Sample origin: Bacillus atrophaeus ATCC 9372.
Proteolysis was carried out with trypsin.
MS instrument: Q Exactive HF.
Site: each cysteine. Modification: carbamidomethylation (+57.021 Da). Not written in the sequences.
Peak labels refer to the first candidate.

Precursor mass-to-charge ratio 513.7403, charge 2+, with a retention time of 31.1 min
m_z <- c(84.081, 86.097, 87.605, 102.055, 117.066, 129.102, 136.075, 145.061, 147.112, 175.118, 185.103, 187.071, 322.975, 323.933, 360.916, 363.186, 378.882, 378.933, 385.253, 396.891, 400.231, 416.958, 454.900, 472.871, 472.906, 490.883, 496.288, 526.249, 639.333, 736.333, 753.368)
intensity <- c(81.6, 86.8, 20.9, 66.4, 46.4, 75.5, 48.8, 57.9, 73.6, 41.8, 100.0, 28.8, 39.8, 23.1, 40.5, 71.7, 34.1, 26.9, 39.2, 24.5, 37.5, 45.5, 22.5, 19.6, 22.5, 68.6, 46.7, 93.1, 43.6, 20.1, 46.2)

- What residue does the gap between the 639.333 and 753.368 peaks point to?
  Observed difference: 114.035. Matching residue: asparagine (N). Residue mass: 114.043.

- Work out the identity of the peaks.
  y(4)+	526.249
imm L/I	86.097
imm K-NH3	84.081
y(1)-H2O+	129.102
y(1)+	147.112
y(3)+	363.186
imm E	102.055
b(2)+	145.061
imm Y	136.075
a(2)+	117.066
y(6)+	753.368
y(5)+	639.333

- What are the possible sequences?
  SGENLYSEK
ID confidence: 99%